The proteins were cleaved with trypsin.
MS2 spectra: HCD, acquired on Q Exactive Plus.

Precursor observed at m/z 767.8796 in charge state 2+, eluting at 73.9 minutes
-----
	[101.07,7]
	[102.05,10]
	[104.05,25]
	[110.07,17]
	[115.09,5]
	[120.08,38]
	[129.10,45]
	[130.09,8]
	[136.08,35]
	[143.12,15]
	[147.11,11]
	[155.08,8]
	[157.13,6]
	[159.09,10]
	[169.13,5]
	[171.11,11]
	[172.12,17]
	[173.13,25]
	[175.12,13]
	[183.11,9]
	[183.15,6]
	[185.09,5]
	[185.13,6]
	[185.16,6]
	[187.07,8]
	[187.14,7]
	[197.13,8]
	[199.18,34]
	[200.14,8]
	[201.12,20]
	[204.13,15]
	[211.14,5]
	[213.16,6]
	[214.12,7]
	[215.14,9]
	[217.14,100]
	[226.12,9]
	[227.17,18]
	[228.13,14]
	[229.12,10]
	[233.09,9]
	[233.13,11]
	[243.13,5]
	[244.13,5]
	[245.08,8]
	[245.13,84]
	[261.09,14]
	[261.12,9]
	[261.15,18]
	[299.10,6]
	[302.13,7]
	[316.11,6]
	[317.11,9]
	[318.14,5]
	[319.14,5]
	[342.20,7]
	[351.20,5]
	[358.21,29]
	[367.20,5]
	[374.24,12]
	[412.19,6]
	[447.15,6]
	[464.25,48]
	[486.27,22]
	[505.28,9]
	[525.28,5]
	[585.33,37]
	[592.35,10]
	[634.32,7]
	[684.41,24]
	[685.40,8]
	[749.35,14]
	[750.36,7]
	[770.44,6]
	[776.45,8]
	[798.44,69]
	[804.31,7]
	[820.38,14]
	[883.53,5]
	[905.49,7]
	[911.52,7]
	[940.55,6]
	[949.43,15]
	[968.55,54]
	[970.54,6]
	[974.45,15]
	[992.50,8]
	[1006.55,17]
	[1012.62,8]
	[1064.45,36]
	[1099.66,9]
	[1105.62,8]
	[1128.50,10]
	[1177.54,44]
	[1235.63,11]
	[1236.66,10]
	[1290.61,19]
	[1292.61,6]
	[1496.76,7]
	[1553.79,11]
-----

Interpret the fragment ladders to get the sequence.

The neutral mass of the precursor (m/z 767.8796, 2+) is 1533.745 Da.

y fragments, read from the C-terminus, starting with one water and one proton (19.018):
y1 147.11: +128.09 = K
y2 261.15: +114.04 = N
y3 374.24: +113.09 = L/I
y4 505.28: +131.04 = M
y5 634.32: +129.04 = E
y6 749.35: +115.03 = D
y7 820.38: +71.03 = A
y8 949.43: +129.05 = E
y9 1064.45: +115.02 = D
y10 1177.54: +113.09 = L/I
y11 1290.61: +113.07 = L/I
Subtracting the last y ion from MH+: 244.14 = a gap (could be L/I + M, in either order)

For the b series, read from the N-terminus and start from a proton (1.007):
b2 245.13: +244.12 = a gap (could be F + P, or L/I + M, in either order)
b3 358.21: +113.08 = L/I

These singly charged ions give only part of the sequence: <244.12>LLDEADEMLNK. Any L could be I.

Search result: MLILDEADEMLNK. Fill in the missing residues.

- ML: calculated 244.125, observed 244.12
Whole peptide: calculated 1533.742 Da, measured 1533.745.

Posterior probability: 0.99
Labelled peaks: {"217.14": "a2", "245.13": "b2", "129.10": "y1-H2O", "1177.54": "y10", "1064.45": "y9", "358.21": "b3", "104.05": "imm(M)", "1290.61": "y11", "261.15": "y2", "949.43": "y8", "749.35": "y6", "820.38": "y7", "374.24": "y3", "147.11": "y1", "102.05": "imm(E)", "505.28": "y4", "130.09": "y1-NH3", "634.32": "y5", "342.20": "internal-ILD", "447.15": "internal-ADEM", "316.11": "internal-DEA", "244.13": "y2-NH3"}